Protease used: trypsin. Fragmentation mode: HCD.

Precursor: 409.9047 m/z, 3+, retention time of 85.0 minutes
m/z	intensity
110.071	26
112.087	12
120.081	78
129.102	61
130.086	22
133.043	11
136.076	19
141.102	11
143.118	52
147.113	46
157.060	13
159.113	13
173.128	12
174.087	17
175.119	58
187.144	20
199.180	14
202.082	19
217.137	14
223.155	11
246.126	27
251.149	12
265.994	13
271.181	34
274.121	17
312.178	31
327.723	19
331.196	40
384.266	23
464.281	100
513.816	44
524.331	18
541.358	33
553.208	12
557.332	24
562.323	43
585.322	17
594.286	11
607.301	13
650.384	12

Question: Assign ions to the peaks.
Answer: 175.119: y1 +R | 541.358: y4 +PLR | 271.181: y4++ | 327.723: y5++ +I | 384.266: y6++ +I | 464.281: y7++ +C[+57.0215] | 513.816: y8++ +V | 557.332: y9++ +S | 202.082: b2 +NS | 524.331: y4-NH3 | 174.087: a2 | 112.087: Imm-R-NH3 | 133.043: Imm-C(cam)

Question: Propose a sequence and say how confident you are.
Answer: NSVC[+57.0215]IIPLRR (almost certain)

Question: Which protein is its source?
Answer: U3 small nucleolar RNA-interacting protein 2 (RRP9, O43818), residues 457 to 466.

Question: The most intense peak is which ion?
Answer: m/z 464.281, ion y7++, the last 7 residues (CIIPLRR), charge 2+.

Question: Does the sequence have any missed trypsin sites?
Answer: The chain stayed uncut after R9, which makes 1.